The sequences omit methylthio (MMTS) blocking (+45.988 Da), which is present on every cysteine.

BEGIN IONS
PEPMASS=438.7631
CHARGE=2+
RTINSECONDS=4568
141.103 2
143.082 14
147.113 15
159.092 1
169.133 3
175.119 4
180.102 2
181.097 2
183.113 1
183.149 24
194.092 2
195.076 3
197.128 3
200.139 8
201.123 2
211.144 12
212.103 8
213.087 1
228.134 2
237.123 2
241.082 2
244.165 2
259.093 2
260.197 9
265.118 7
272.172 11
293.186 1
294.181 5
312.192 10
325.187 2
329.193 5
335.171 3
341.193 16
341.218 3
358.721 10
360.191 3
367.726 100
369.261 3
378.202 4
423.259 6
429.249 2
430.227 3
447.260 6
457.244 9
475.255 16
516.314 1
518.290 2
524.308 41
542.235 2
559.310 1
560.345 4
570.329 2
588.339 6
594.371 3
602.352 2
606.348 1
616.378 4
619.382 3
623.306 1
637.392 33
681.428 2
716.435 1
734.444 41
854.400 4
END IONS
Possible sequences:
* AAPLTYIK (almost certain, 99%)
Modifications: none
Intensity explained: 72%
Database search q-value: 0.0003
Protein match: Nuclear receptor corepressor 1 (Ncor1, Q60974)
Protein positions: 1110-1117
Precursor neutral mass: 875.512 Da
Residues the ladder does not order: none
Annotation: y1+ = 147.113; y2+ = 260.197; y3+ = 423.259; y4+ = 524.308; y5+ = 637.392; y6+ = 734.444; y6++ = 367.726; b2+ = 143.082; y5-H2O+ = 619.382; y6-H2O+ = 716.435; y6-H2O++ = 358.721; PL-CO internal = 183.149; PL internal = 211.144; TY-CO internal = 237.123; TY internal = 265.118; PLT-H2O internal = 294.181; PLT internal = 312.192; LTY-H2O internal = 360.191; LTY internal = 378.202; PLTY internal = 475.255; PLTYI internal = 588.339

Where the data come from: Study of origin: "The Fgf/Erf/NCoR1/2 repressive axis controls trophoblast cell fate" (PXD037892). The sample was prepared from Mus musculus. Anti-FLAG M2 co-immunoprecipitation from nuclear extracts of Tbl1x-3xFlag trophoblast stem cells; on-bead trypsin/LysC digestion; nano RSLC coupled to Orbitrap Fusion Lumos or Q Exactive HF. The sample: strain: TSGFP trophoblast stem cell line; material: trophoblast stem cells; genotype: Tbl1x-3xFlag overexpression; treatment: PD0325901; dose: 3 µM; extract: anti-FLAG co-immunoprecipitation of nuclear extract, on-bead digest; method: Orbitrap Fusion Lumos. The peptides result from digestion with trypsin. Acquired with HCD fragmentation.